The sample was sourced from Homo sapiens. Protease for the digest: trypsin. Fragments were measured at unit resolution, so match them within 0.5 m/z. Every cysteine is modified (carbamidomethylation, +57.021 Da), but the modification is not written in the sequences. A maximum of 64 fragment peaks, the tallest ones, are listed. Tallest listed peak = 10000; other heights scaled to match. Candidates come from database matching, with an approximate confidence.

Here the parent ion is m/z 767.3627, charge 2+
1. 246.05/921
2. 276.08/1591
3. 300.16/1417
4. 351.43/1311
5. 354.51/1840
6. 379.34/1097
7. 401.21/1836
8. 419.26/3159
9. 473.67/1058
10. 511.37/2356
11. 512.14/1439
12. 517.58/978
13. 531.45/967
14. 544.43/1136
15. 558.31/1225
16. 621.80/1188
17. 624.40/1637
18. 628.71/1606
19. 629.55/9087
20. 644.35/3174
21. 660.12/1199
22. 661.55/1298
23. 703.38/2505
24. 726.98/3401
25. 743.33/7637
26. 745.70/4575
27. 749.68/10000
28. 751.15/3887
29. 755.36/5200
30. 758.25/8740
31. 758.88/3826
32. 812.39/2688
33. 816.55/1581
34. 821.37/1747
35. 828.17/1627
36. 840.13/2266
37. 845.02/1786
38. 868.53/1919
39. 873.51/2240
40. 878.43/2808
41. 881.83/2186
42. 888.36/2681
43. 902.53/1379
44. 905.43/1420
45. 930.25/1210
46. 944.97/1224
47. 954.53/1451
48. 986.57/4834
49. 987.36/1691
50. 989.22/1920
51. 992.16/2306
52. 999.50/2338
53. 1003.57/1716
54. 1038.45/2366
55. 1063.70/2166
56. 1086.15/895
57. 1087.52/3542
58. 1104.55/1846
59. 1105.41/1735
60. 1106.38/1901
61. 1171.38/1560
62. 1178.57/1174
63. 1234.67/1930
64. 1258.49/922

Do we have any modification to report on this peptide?
Yes, namely methylation on E11.

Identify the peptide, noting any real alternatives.
SPDFTNENPLE[Methyl]TR
Estimated probability: 90%

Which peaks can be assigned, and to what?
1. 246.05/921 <?>
2. 276.08/1591 <y2>
3. 300.16/1417 <b3>
4. 351.43/1311 <?>
5. 354.51/1840 <?>
6. 379.34/1097 <?>
7. 401.21/1836 <y3-H2O>
8. 419.26/3159 <y3>
9. 473.67/1058 <?>
10. 511.37/2356 <?>
11. 512.14/1439 <?>
12. 517.58/978 <?>
13. 531.45/967 <?>
14. 544.43/1136 <y9++>
15. 558.31/1225 <?>
16. 621.80/1188 <?>
17. 624.40/1637 <?>
18. 628.71/1606 <?>
19. 629.55/9087 <y5>
20. 644.35/3174 <b6-H2O>
21. 660.12/1199 <?>
22. 661.55/1298 <?>
23. 703.38/2505 <?>
24. 726.98/3401 <?>
25. 743.33/7637 <y6>
26. 745.70/4575 <?>
27. 749.68/10000 <?>
28. 751.15/3887 <?>
29. 755.36/5200 <?>
30. 758.25/8740 <parent-H2O++>
31. 758.88/3826 <?>
32. 812.39/2688 <?>
33. 816.55/1581 <?>
34. 821.37/1747 <?>
35. 828.17/1627 <?>
36. 840.13/2266 <?>
37. 845.02/1786 <?>
38. 868.53/1919 <?>
39. 873.51/2240 <?>
40. 878.43/2808 <?>
41. 881.83/2186 <?>
42. 888.36/2681 <b8-NH3>
43. 902.53/1379 <?>
44. 905.43/1420 <b8>
45. 930.25/1210 <?>
46. 944.97/1224 <?>
47. 954.53/1451 <?>
48. 986.57/4834 <y8>
49. 987.36/1691 <?>
50. 989.22/1920 <?>
51. 992.16/2306 <?>
52. 999.50/2338 <?>
53. 1003.57/1716 <?>
54. 1038.45/2366 <?>
55. 1063.70/2166 <?>
56. 1086.15/895 <?>
57. 1087.52/3542 <y9>
58. 1104.55/1846 <?>
59. 1105.41/1735 <?>
60. 1106.38/1901 <?>
61. 1171.38/1560 <?>
62. 1178.57/1174 <?>
63. 1234.67/1930 <y10>
64. 1258.49/922 <b11>

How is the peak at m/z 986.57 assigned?
The ion at m/z 986.57 is y8, corresponding to the last 8 residues (NENPLETR), charge 1+.

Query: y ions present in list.
y2, y3, y5, y6, y8, y9 and y10.